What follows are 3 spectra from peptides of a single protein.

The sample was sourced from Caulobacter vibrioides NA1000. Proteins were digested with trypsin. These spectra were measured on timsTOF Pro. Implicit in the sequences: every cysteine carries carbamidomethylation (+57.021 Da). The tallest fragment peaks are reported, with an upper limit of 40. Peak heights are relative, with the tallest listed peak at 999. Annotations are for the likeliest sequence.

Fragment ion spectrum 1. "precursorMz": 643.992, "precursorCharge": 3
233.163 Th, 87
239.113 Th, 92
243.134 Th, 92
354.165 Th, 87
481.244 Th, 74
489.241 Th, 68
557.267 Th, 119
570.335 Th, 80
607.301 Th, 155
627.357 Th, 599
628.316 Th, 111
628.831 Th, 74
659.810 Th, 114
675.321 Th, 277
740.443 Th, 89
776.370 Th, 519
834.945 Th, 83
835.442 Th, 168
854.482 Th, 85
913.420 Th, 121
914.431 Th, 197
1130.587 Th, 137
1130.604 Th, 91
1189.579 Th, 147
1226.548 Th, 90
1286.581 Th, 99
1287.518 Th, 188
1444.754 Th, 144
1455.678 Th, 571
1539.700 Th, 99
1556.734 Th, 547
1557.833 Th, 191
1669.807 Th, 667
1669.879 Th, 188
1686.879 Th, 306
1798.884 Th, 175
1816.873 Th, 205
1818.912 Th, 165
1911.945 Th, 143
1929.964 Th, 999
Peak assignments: 489.241 is y4, 675.321 is y5 +W, 776.370 is y6 +T, 913.420 is y7 +H, 1189.579 is y9 +YL, 659.810 is y10++ +E, 1455.678 is y11 +H, 1556.734 is y12 +T, 1669.807 is y13 +L, 1816.873 is y14 +F, 1539.700 is y12-NH3, 1798.884 is y14-H2O, 233.163 is a2, 1929.964 is prec, 239.113 is TH internal, 481.244 is LTHE internal
Sequences that fit:
1. LFLTHEYLHTWNAER - 0.99

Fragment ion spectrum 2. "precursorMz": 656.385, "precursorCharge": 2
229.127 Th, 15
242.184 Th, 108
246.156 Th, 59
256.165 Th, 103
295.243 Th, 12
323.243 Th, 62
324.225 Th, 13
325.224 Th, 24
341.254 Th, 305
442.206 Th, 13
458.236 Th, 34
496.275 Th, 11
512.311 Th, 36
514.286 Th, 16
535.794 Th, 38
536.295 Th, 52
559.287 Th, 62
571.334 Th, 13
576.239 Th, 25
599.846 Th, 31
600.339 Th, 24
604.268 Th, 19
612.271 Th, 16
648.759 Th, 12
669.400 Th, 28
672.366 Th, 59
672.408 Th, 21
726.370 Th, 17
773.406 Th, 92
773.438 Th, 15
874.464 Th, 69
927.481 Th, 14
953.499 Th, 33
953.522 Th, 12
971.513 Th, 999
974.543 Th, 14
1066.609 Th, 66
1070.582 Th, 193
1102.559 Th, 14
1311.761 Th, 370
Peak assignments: 246.156 is y2 +AR, 458.236 is y4 +PD, 559.287 is y5 +T, 672.366 is y6 +L, 773.406 is y7 +T, 874.464 is y8 +T, 971.513 is y9 +P, 1070.582 is y10 +V, 535.794 is y10++, 599.846 is y11++ +K, 242.184 is b2 +IK, 341.254 is b3 +V, 1066.609 is b10, 229.127 is y2-NH3, 953.499 is y9-H2O, 323.243 is b3-H2O, 324.225 is b3-NH3, 1311.761 is prec, 325.224 is KVP internal, 514.286 is PTTLT internal
Sequences that fit:
1. IKVPTTLTPDAR - 0.99

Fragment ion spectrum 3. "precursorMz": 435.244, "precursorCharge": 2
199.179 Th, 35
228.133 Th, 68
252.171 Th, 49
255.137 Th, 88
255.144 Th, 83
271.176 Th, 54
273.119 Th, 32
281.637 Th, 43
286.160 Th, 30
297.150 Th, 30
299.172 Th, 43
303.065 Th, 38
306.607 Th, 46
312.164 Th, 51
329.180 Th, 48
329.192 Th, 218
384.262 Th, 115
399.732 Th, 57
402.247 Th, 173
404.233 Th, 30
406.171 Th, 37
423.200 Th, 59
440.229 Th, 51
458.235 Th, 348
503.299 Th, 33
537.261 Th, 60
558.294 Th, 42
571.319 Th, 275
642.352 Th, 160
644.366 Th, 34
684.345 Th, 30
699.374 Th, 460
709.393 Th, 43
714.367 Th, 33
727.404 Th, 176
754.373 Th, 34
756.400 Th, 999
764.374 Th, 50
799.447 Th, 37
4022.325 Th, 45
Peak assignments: 329.192 is y3 +GPR, 458.235 is y4 +E, 571.319 is y5 +I, 286.160 is y5++, 642.352 is y6 +A, 699.374 is y7 +G, 756.400 is y8 +G, 228.133 is b3 +LGG, 299.172 is b4 +A, 255.144 is y2-NH3, 312.164 is y3-NH3, 440.229 is y4-H2O, 271.176 is a4
Sequences that fit:
1. LGGAIEGPR - 0.99

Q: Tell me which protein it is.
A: PDZ domain trypsin-like serine protease (CCNA_03396, A0A0H3CET4).

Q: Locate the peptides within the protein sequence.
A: LFLTHEYLHTWNAER (289-303), LGGAIEGPR (304-312), IKVPTTLTPDAR (554-565).

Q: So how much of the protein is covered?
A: covered=36; length=574 residues; coverage=6%